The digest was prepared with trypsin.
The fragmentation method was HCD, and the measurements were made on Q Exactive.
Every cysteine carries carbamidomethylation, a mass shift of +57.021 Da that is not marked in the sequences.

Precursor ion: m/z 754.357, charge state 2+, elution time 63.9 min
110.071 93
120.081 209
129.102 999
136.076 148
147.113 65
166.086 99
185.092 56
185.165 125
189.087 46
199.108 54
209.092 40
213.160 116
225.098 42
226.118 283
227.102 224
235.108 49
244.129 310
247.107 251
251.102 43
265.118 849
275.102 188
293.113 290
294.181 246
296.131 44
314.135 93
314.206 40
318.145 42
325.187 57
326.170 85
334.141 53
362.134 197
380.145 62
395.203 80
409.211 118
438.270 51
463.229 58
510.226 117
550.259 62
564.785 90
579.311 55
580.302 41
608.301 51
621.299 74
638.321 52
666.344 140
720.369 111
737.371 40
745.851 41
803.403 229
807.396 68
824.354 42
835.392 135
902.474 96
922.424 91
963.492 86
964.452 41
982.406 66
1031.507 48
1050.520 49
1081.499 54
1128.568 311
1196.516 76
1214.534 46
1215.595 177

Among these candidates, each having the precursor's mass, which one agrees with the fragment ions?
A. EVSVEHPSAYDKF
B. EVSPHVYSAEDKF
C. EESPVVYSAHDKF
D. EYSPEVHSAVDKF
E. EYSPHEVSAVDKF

Answer: D

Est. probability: 99%
Interpreted peaks:
265.118	a2
1128.568	y10
244.129	int. DK
293.113	b2
294.181	y2
803.403	y7
227.102	int. PE
120.081	imm F
362.134	b3-H2O
275.102	b2-H2O
1215.595	y11
136.076	imm Y
666.344	y6
409.211	y3
166.086	y1
902.474	y8
110.071	imm H
314.135	int. SPE
564.785	y10++
326.170	int. PEV
395.203	int. VHSA
1196.516	b11-H2O
621.299	int. PEVHSA
380.145	b3
550.259	b10++
463.229	int. PEVH
185.092	int. SP
579.311	y5
199.108	int. PE-CO
1081.499	b10-H2O
608.301	y11++
1031.507	y9
1214.534	b11
251.102	int. YS
225.098	int. HS
824.354	b7-H2O
745.851	prec-NH3++
209.092	int. PE-H2O